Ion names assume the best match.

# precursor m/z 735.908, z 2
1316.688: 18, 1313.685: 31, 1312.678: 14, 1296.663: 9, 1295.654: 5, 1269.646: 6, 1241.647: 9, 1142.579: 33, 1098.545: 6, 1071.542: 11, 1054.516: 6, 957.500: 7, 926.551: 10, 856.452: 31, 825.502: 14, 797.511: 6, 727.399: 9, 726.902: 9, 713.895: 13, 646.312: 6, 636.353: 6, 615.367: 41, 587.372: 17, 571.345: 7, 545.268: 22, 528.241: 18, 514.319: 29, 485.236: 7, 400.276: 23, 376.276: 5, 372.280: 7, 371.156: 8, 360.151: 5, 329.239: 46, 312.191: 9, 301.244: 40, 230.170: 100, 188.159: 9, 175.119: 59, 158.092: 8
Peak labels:
| m/z | ion |
|---|---|
| 230.170 | cleaved tag |
| 175.119 | y1+ |
| 329.239 | b1+ |
| 615.367 | b4+ |
| 301.244 | a1+ |
| 1142.579 | y11+ |
| 856.452 | y8+ |
| 514.319 | b3+ |
| 400.276 | b2+ |
| 545.268 | y5+ |
| 528.241 | y5-NH3+ |
| 587.372 | a4+ |
| 825.502 | b6+ |
| 1071.542 | y10+ |
| 926.551 | b7+ |
| 727.399 | precursor-NH3++ |
| 726.902 | precursor-H2O++ |
| 312.191 | int(TPL) |
| 371.156 | int(PASD) |
| 158.092 | y1-NH3+ |
| 372.280 | a2+ |
| 957.500 | y9+ |
| 1054.516 | y10-NH3+ |
| 797.511 | a6+ |
| 646.312 | y6+ |
| 360.151 | y3-NH3+ |
Matches:
- [TMT6plex]-VANTPLTPASDR: very high
Mods: a TMT 6/10/11-plex tag on the N-terminus
Formula: C60[13C]4H108N17[15N]O21
Matched intensity: 80%
From protein: Zinc fingers and homeoboxes protein 2 (Zhx2, Q8C0C0)
Taxon: Mus musculus
Observed mass: 1469.801 Da

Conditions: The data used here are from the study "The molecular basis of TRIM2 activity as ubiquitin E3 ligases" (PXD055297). The study covers Homo sapiens and Mus musculus. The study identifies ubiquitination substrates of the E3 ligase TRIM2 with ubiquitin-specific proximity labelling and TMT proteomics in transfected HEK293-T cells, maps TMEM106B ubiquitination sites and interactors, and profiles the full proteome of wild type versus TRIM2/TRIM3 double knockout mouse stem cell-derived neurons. Conditions of this sample: method: TMT isobaric labelling, high pH reversed-phase fractionation, nanoLC-MS/MS DDA; fraction: fraction 10. Proteins were digested with trypsin. Fragmentation used: HCD.